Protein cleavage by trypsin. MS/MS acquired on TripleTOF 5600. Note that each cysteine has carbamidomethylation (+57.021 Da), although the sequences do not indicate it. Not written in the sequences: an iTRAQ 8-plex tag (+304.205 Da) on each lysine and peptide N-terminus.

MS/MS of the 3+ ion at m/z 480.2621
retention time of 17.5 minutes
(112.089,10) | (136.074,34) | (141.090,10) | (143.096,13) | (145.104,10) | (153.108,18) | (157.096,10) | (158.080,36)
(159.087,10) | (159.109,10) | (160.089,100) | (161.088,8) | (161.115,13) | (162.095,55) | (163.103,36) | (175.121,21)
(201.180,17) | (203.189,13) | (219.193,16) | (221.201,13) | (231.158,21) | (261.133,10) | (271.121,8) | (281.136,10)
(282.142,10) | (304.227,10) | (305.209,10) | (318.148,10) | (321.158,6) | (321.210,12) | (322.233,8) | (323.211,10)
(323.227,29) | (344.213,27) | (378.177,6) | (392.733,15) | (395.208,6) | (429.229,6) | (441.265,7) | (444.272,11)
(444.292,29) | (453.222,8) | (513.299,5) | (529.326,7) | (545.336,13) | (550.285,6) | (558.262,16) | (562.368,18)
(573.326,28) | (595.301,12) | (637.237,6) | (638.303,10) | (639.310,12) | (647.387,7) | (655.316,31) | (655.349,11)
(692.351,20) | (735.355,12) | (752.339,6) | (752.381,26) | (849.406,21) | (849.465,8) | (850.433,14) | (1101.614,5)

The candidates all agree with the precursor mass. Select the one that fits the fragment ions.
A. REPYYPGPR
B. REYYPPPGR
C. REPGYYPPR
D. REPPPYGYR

REPPPYGYR, candidate D. The number of matched b and y ions is 4 for A, 2 for B, 4 for C and 10 for D.

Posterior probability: 99%
Peaks accounted for: 136.074: immonium Y, 655.316: y5, 573.326: b2-NH3, 344.213: b3^2, 752.381: y6, 175.121: y1, 231.158: b1^2, 562.368: a2, 558.262: y4, 392.733: b4^2, 735.355: y6-NH3, 318.148: PYG internal, 112.089: immonium R-NH3, 638.303: y5-NH3, 271.121: y4-NH3^2, 441.265: b5^2, 321.158: y2-NH3, 378.177: y3-NH3, 395.208: y3, 1101.614: b7